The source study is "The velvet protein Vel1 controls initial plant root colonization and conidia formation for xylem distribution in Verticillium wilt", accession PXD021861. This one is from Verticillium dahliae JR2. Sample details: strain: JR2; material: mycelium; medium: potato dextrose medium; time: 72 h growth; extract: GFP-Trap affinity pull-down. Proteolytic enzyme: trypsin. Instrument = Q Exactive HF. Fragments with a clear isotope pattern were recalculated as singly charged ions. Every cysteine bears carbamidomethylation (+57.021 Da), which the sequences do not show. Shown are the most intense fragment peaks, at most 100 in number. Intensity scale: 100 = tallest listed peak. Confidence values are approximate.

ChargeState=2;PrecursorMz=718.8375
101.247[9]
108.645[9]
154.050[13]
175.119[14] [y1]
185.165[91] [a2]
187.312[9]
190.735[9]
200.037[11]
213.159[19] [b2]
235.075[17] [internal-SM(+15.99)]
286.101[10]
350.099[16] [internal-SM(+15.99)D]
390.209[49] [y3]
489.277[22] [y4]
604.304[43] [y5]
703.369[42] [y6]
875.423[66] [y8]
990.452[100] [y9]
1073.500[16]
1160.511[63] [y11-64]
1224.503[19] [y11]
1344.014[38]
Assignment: LVSM(+15.99)DGDVDVSQR
Chance of being right: 99%
Other contenders: nothing close
Monoisotopic mass: 1435.6613 Da
Precursor mass error: -0.6 ppm
Backbone bonds with an ion: 8 of 12
Measured neutral mass: 1435.660 Da